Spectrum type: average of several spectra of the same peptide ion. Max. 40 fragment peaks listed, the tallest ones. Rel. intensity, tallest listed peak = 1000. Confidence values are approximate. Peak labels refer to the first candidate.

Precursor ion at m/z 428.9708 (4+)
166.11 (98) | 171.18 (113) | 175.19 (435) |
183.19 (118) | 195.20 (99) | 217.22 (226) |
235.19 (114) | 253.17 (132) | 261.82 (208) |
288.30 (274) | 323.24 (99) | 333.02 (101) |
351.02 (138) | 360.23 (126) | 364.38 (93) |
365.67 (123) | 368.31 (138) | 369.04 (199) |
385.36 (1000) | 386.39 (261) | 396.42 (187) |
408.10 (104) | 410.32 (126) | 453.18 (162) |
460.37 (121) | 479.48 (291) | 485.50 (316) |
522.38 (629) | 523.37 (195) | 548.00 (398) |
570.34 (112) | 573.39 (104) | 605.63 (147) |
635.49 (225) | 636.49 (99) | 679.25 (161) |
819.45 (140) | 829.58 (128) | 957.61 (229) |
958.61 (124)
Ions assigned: 175.19 is y1+; 288.30 is y2+; 385.36 is y3+; 522.38 is y4+; 261.82 is y4++; 635.49 is y5+; 829.58 is y7+; 957.61 is y9+; 479.48 is y9++; 548.00 is y10++; 365.67 is y10+++; 605.63 is y11++; 679.25 is y12++; 453.18 is y12+++; 485.50 is y13+++; 368.31 is y3-NH3+; 386.39 is y3+ isotope; 523.37 is y4+ isotope; 636.49 is y5+ isotope; 958.61 is y9+ isotope
Candidate sequences:
1) ASTPFDHGAGHIHPLR (prob. 99%)
Chemical formula: C76H113N25O21
Calculated monoisotopic mass: 1711.8543 Da
Explained intensity: 68%
Bonds covered: 11 of 15
Order not fixed by the main ion series: A1-T3, G8-A9, G10-H11

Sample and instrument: organism=Zea mays. The method of fragmentation was HCD. MS2 resolution: low (0.5 m/z tolerance).